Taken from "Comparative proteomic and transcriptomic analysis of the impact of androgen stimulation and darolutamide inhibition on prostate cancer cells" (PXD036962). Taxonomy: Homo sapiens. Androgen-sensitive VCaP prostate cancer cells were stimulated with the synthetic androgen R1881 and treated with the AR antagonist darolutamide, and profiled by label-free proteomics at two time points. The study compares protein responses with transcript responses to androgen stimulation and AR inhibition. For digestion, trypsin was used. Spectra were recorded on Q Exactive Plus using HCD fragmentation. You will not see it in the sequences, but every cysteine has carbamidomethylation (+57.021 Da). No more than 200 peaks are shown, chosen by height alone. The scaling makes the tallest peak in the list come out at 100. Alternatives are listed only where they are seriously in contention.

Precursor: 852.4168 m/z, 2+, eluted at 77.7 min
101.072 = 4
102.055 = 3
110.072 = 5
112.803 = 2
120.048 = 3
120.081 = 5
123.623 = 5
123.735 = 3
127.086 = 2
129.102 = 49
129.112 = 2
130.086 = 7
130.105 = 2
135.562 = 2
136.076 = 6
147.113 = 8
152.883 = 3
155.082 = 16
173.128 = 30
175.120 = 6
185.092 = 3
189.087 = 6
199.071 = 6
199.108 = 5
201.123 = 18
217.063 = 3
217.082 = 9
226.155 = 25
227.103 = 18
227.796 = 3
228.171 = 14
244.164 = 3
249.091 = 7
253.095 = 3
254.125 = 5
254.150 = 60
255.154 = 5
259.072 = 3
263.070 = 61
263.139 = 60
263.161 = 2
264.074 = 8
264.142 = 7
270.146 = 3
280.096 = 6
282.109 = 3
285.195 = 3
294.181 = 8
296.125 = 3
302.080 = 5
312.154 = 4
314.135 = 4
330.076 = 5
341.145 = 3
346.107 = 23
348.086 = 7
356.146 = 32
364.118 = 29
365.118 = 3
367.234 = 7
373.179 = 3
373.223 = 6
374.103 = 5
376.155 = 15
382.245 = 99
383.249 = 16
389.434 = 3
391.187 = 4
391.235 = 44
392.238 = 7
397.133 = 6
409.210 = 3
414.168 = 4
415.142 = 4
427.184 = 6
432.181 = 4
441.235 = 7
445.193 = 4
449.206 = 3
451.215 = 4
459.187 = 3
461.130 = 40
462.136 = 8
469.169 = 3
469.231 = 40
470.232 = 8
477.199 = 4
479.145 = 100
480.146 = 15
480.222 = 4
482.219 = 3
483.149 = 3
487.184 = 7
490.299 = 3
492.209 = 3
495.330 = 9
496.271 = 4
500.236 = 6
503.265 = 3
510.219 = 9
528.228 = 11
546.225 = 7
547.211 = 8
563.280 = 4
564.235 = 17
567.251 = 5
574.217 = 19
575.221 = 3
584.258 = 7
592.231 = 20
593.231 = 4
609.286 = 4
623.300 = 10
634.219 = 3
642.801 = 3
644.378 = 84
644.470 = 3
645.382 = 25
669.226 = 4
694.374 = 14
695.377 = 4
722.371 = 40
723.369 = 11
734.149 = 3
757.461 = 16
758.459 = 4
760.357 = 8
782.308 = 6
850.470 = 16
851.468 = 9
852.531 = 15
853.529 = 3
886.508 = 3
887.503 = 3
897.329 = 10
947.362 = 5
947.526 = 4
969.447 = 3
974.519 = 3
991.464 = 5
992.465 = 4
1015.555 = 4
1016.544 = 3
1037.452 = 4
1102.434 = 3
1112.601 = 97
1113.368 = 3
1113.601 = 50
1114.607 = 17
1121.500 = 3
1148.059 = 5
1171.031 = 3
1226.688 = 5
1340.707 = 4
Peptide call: DTM[Oxidation]DLPEELPGVKPF 99%
PTMs: oxidation on M3; Formula: C76H118N16O26S; Calculated mass: 1702.8124 Da; Mass error: +3.9 ppm; Bond coverage: 11 of 14; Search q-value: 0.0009; Species: Homo sapiens
Peak identities:
immonium E: 102.055
immonium F: 120.081
a2: 189.087
b2-H2O: 199.071
b2: 217.082
int(PGV): 254.150
int(PGV) isotope: 255.154
y2: 263.139
y2 isotope: 264.142
int(GVK): 285.195
b3-H2O: 346.107
int(PEE): 356.146
b3: 364.118
b3 isotope: 365.118
int(LPGV): 367.234
y3-H2O: 373.223
int(M[Oxidation]DL): 376.155
int(PGVK): 382.245
int(PGVK) isotope: 383.249
y3: 391.235
y3 isotope: 392.238
b4-H2O: 461.130
b4-H2O isotope: 462.136
int(LPEE): 469.231
int(LPEE) isotope: 470.232
int(TM[Oxidation]DL): 477.199
b4: 479.145
b4 isotope: 480.146
y4: 490.299
b5-CH4SO: 528.228
a5: 564.235
b5-H2O: 574.217
b5-H2O isotope: 575.221
b5: 592.231
b5 isotope: 593.231
int(PEELPG): 623.300
y6: 644.378
y6 isotope: 645.382
y7: 757.461
y7 isotope: 758.459
y8: 886.508
y8 isotope: 887.503
b8: 947.362
y9: 1015.555
y10: 1112.601
y10 isotope: 1113.601
y10 2nd isotope: 1114.607
y12: 1340.707